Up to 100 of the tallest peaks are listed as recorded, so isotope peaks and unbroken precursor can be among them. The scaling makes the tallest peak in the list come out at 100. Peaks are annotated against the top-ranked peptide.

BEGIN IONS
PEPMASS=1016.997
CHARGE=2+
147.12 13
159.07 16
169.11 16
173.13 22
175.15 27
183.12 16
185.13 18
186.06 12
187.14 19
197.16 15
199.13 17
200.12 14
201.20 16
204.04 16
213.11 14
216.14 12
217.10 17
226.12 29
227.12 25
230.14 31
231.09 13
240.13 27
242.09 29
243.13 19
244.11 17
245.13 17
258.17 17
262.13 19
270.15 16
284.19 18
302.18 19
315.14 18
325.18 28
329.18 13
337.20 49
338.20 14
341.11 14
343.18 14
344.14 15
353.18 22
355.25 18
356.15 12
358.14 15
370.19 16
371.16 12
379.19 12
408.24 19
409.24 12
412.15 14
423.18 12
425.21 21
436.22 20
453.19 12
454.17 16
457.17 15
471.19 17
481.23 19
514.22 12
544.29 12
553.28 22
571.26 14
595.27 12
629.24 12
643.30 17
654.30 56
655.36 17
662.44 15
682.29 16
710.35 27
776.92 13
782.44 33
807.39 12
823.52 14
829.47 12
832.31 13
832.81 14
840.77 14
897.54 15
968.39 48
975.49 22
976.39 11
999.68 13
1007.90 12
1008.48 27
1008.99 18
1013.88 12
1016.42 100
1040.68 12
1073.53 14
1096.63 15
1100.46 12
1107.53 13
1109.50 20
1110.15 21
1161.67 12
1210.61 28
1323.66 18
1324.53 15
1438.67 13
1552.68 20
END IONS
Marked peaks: y1 +R = 175.15, y2 +S = 262.13, y3 +Y = 425.21, y4 +Q = 553.28, y5 +T = 654.30, y6 +K = 782.44, y7 +W = 968.39, y8 +Q = 1096.63, y9 +N = 1210.61, y10 +L = 1323.66, y10^2 = 662.44, y11 +D = 1438.67, y12 +N = 1552.68, y12^2 = 776.92, y14^2 +IQ = 897.54, b2 +[Gln->pyro-Glu]-QQ = 240.13, b3 +I = 353.18, b4 +Q = 481.23, b5 +N = 595.27, b6 +D = 710.35, b7 +L = 823.52, a3 = 325.18, a4 = 453.19, a6 = 682.29, p-H2O^2 = 1007.90, imm W = 159.07, y5+i = 655.36, y10+i = 1324.53
Top hit: [Gln->pyro-Glu]-QQIQNDLNQWKTQYSR
Match confidence: 99%
Next best: none close
Molecular formula: C88H133N27O29; Calculated mass: 2031.9763 Da; Explained intensity: 32%; Cleavages seen: 14 of 15; Protein's organism: Homo sapiens

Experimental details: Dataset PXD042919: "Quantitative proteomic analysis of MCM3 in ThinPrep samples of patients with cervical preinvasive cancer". Sample organism: Homo sapiens. The sample: material: cervical cytology cells (ThinPrep liquid-based sample); method: Orbitrap Fusion Lumos, DDA. The protease used was trypsin. The fragment scans are low resolution (about ±0.5 m/z).